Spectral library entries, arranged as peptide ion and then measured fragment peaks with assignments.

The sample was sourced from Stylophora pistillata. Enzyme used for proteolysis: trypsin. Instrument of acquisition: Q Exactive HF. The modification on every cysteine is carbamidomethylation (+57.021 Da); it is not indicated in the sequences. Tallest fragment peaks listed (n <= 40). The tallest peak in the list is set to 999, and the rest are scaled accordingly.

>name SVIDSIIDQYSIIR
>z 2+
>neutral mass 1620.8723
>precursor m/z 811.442
mz RelativeIntensity Ion
120.081 447
123.080 81
129.102 84
136.075 80 immonium Y
159.113 465 a2
173.128 102 internal-SI-CO
175.119 317 y1
185.164 91
187.107 540 b2
199.180 77
201.123 130 internal-SI
211.144 63
215.138 74
229.118 198 internal-ID
240.160 66
244.092 60 internal-DQ
288.202 113 y2
298.138 209 internal-IDS-H2O
300.191 125 b3
301.913 137
316.149 211 internal-IDS
383.228 88
401.286 74 y3
411.224 78
415.217 89 b4
466.229 143
484.239 206 b5-H2O
488.319 129 y4
502.249 91 b5
597.321 104 b6-H2O
651.381 118 y5
779.441 331 y6
894.466 495 y7
1007.444 59
1007.550 999 y8
1120.631 206 y9
1207.665 313 y10
1322.692 472 y11
1435.759 130
1579.916 64
END
Match probability: 99%

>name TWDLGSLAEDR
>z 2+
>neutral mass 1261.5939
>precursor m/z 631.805
mz RelativeIntensity Ion
103.383 56
120.081 229
129.066 217
129.102 120
129.534 56
130.086 71
132.081 191
133.086 202
136.076 92
155.070 80
159.091 95 immonium W
159.113 109
173.118 431
175.119 454 y1
185.165 191
187.087 313
187.108 276
247.047 99
260.139 907 a2
265.058 119
272.136 119 y2-H2O
288.134 498 b2
290.146 248 y2
300.191 95
302.114 65 internal-WD
327.017 103
397.116 190
403.161 567 b3
441.298 230
490.226 101 y4
568.344 91
603.310 115 y5
690.339 103 y6
747.364 729 y7
860.447 389 y8
863.497 98
974.485 68
975.473 999 y9
END
Match probability: 99%

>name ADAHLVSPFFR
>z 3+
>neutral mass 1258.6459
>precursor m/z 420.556
mz RelativeIntensity Ion
110.072 209 immonium H
120.081 113 immonium F
141.066 118
159.077 84 a2
175.119 245 y1
185.092 55 internal-SP
187.071 80 b2
190.097 52
209.103 188 internal-AH
217.134 146
223.155 52 internal-HL-CO
251.150 77 internal-HL
267.149 50
272.117 147
283.658 574 y4 2+
290.166 333
305.161 81 y2-NH3
322.187 534 y2
324.130 281 internal-DAH
367.173 124 a4
395.167 282 b4
437.214 122 internal-DAHL
449.214 62
469.256 748 y3
480.256 151 a5
501.779 56 y8 2+
508.251 335 b5
536.283 50
549.282 109 y4-NH3
566.309 999 y4
579.326 63 a6
605.304 71
607.320 171 b6
623.318 50
653.340 357 y5
676.342 136 b7-H2O
694.352 151 b7
734.395 56 y6-H2O
752.410 368 y6
865.491 234 y7
END
Match probability: 99%